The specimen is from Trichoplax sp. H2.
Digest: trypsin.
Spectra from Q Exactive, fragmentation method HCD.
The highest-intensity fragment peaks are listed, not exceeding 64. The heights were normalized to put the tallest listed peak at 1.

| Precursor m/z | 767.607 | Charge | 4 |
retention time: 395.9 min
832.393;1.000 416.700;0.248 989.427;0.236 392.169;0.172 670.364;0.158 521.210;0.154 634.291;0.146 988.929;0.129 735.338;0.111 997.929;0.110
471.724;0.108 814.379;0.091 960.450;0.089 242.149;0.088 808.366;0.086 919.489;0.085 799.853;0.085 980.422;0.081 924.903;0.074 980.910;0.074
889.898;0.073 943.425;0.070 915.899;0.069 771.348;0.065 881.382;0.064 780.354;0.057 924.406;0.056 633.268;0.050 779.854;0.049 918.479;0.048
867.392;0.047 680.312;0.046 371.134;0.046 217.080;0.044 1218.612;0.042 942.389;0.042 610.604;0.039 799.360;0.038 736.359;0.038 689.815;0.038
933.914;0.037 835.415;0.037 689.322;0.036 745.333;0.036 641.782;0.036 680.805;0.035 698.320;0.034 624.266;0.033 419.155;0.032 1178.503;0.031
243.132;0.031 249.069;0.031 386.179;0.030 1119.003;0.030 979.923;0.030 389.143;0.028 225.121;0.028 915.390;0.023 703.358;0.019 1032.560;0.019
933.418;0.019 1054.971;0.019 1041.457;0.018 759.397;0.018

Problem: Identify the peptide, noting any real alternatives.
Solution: QAWGTHYDVHSLYGYSEIQPTLEGC[Carbamidomethyl]R - 0.99

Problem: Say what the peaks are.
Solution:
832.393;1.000[y7] 416.700;0.248[y7++] 989.427;0.236[b17-NH3++] 392.169;0.172[y3] 670.364;0.158[?] 521.210;0.154[y4] 634.291;0.146[y5] 988.929;0.129[b17-H2O++] 735.338;0.111[y6] 997.929;0.110[b17++]
471.724;0.108[y8-H2O++] 814.379;0.091[y7-H2O] 960.450;0.089[y8] 242.149;0.088[internal-IQ] 808.366;0.086[b14++] 919.489;0.085[?] 799.853;0.085[b14-NH3++] 980.422;0.081[?] 924.903;0.074[b16-NH3++] 980.910;0.074[?]
889.898;0.073[b15++] 943.425;0.070[y8-NH3] 915.899;0.069[?] 771.348;0.065[b13-NH3++] 881.382;0.064[b15-NH3++] 780.354;0.057[b13++ isotope] 924.406;0.056[b16-H2O++] 633.268;0.050[b11-NH3++] 779.854;0.049[b13++] 918.479;0.048[?]
867.392;0.047[?] 680.312;0.046[?] 371.134;0.046[?] 217.080;0.044[internal-SE] 1218.612;0.042[?] 942.389;0.042[?] 610.604;0.039[?] 799.360;0.038[b14-H2O++] 736.359;0.038[?] 689.815;0.038[b12-NH3++]
933.914;0.037[b16++ isotope] 835.415;0.037[?] 689.322;0.036[b12-H2O++] 745.333;0.036[?] 641.782;0.036[b11++] 680.805;0.035[?] 698.320;0.034[b12++] 624.266;0.033[?] 419.155;0.032[?] 1178.503;0.031[b10-NH3]
243.132;0.031[internal-EI] 249.069;0.031[?] 386.179;0.030[b3] 1119.003;0.030[?] 979.923;0.030[?] 389.143;0.028[?] 225.121;0.028[internal-EI-H2O] 915.390;0.023[?] 703.358;0.019[?] 1032.560;0.019[?]
933.418;0.019[b16++] 1054.971;0.019[?] 1041.457;0.018[?] 759.397;0.018[?]

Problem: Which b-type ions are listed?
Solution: b3, b11, b12, b13, b14, b15, b16 and b17.